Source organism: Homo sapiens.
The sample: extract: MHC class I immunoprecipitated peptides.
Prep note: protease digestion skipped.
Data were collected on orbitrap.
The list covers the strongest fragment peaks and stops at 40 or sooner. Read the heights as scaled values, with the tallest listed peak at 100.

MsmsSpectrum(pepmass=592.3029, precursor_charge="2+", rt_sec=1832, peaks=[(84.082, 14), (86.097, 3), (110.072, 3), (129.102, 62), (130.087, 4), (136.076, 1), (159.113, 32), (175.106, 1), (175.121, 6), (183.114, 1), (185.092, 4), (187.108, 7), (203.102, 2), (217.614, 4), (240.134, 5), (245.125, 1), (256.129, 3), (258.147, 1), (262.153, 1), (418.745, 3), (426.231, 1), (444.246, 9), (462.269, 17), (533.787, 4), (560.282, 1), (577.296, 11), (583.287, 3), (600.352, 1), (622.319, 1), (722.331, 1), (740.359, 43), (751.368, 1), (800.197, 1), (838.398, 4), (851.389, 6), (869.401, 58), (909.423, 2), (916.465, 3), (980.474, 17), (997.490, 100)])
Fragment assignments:
* 175.121 = y1 +R
* 262.153 = y2 +S
* 462.269 = y4 +SI
* 577.296 = y5 +D
* 740.359 = y6 +Y
* 869.401 = y7 +E
* 997.490 = y8 +K
* 187.108 = b2 +SV
* 444.246 = b4 +KE
* 722.331 = b6 +YD
* 245.125 = y2-NH3
* 851.389 = y7-H2O
* 980.474 = y8-NH3
* 426.231 = b4-H2O
* 159.113 = a2
* 240.134 = int. KE-H2O
* 258.147 = int. KE
* 84.082 = imm. K-NH3
* 86.097 = imm. L/I
* 136.076 = imm. Y
Putative IDs:
* SVKEYDSISR 99%
Modifications: none
Elemental formula: C50H82N14O19
Error: +2.7 ppm
Intensity explained: 75%
Bonds covered: 7 of 9
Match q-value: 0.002
Protein: Alpha-soluble NSF attachment protein (NAPA, P54920)
Protein positions: 262-271
Species: Homo sapiens
Observed mass: 1182.591 Da
Stretches of unproven order: S1-V2, S7-I8